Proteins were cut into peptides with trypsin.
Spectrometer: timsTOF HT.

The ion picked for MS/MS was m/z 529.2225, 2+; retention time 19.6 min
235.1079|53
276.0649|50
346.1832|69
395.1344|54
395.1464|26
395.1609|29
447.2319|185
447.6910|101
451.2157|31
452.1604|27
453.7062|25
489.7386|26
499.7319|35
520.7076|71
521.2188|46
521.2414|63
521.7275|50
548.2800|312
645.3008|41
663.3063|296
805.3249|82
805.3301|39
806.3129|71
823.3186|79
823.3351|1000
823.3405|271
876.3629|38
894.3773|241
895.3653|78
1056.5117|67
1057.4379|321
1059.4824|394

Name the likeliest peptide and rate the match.
YAC[Carbamidomethyl]DTTGNR, probability 99%

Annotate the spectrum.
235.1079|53 b2
276.0649|50 internal-C[Carbamidomethyl]D
346.1832|69 y3
395.1344|54 b3
395.1464|26 ?
395.1609|29 ?
447.2319|185 y4
447.6910|101 y8++
451.2157|31 ?
452.1604|27 ?
453.7062|25 ?
489.7386|26 ?
499.7319|35 ?
520.7076|71 prec-NH3++
521.2188|46 ?
521.2414|63 ?
521.7275|50 ?
548.2800|312 y5
645.3008|41 y6-H2O
663.3063|296 y6
805.3249|82 y7-H2O
805.3301|39 ?
806.3129|71 y7-NH3
823.3186|79 ?
823.3351|1000 y7
823.3405|271 ?
876.3629|38 y8-H2O
894.3773|241 y8
895.3653|78 ?
1056.5117|67 ?
1057.4379|321 prec
1059.4824|394 ?

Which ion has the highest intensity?
The ion at m/z 823.3351 is y7, corresponding to the last 7 residues (CDTTGNR), charge 1+.

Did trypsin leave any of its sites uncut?
Count: 0.

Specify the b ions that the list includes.
b2 and b3.